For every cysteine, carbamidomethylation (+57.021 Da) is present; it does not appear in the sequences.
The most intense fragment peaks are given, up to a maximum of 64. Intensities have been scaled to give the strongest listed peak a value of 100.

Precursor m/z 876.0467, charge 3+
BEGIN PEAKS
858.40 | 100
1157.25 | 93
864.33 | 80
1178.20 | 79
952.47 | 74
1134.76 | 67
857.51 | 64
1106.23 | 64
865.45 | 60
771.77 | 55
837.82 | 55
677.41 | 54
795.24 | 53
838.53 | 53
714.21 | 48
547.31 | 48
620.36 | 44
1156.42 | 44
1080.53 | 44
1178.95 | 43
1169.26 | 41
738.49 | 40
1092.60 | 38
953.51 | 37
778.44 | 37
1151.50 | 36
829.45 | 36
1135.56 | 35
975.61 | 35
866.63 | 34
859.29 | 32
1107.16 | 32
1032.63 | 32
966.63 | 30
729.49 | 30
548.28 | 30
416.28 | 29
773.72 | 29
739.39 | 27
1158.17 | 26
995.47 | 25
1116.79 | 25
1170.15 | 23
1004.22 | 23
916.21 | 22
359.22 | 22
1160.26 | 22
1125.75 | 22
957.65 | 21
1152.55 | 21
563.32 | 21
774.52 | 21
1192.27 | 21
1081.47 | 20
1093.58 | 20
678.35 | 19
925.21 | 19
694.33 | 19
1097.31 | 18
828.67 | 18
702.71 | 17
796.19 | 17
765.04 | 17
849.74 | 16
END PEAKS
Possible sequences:
1. GFGMHDASTQDEQAAQSSTGGFGSPR: 0.99
Modifications: none; Calculated mass: 2625.1150 Da; Intensity explained: 43%; Cleavages seen: 12 of 25; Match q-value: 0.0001; Source protein: Calponin-homology (CH) domain-containing protein (CHLRE_17g720500v5, A0A2K3CQA4); Taxon: Chlamydomonas reinhardtii; Observed mass: 2625.118 Da; Residues whose order the peaks leave open: G1-Q13, P25-R26
Fragment assignments: 359.22 y3 | 416.28 y4 | 563.32 y5 | 620.36 y6 | 677.41 y7 | 678.35 y7+i | 702.71 b13(2+) | 738.49 b14(2+) | 765.04 b15-H2O(2+) | 773.72 b15(2+) | 778.44 y8 | 837.82 b16(2+) | 865.45 y9 | 866.63 y9+i | 925.21 b18(2+) | 952.47 y10 | 953.51 y10+i | 975.61 b19(2+) | 1004.22 b20(2+) | 1032.63 b21(2+) | 1080.53 y11 | 1081.47 y11+i | 1106.23 b22(2+) | 1134.76 b23(2+) | 1151.50 y12 | 1152.55 y12+i | 1178.20 b24(2+)

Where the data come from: Biological source: Chlamydomonas reinhardtii. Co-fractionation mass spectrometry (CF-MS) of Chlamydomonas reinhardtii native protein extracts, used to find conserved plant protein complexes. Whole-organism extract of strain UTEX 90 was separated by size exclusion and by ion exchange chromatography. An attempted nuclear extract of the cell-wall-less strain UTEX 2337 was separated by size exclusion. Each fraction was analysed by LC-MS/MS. The sample: run type: fraction series; material: whole cells; fraction: 50. Enzyme: trypsin. Precursor fragmentation: CID. Fragment m/z values are accurate only to about 0.5.